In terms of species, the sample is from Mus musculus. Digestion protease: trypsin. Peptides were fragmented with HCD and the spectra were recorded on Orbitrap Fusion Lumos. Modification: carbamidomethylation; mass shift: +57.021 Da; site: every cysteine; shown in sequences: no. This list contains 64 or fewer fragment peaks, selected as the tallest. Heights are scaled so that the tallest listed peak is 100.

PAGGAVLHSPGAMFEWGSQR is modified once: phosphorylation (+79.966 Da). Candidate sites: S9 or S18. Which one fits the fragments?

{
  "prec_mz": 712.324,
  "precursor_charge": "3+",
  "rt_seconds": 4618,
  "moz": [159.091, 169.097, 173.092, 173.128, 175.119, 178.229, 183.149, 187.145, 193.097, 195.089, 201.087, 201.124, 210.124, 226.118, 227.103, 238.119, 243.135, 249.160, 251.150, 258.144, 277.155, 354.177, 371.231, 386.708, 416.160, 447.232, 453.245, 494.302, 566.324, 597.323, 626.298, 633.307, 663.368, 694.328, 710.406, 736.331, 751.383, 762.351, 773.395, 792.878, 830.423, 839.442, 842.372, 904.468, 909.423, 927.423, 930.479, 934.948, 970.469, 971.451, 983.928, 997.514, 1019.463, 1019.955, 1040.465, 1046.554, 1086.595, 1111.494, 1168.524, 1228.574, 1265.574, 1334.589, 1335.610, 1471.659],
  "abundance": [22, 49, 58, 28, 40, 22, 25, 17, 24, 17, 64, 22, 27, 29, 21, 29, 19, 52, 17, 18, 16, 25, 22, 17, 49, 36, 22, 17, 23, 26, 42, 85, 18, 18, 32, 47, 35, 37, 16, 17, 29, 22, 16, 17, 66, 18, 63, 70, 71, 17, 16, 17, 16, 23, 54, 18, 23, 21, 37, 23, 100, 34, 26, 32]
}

Take y5 at 633.307, y7 at 909.423 and y11 at 1265.574: this evidence fits S9 and not S18. Assigned site S9: PAGGAVLHS(ph)PGAMFEWGSQR.

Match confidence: firm, 99%
Peaks accounted for: imm(W) 159.091 | b2 169.097 | y1 175.119 | b3 226.118 | int(LH) 251.150 | b5 354.177 | b9-H3PO4++ 386.708 | y4 447.232 | b6 453.245 | b7 566.324 | y5 633.307 | y13-H3PO4++ 736.331 | y6 762.351 | y14-H3PO4++ 792.878 | y7 909.423 | y18-H3PO4++ 934.948 | y19-H3PO4++ 970.469 | y18++ 983.928 | b12-H3PO4 997.514 | y19++ 1019.463 | y8 1040.465 | y9 1111.494 | y10 1168.524 | y11 1265.574 | y12-H3PO4 1334.589 | y13-H3PO4 1471.659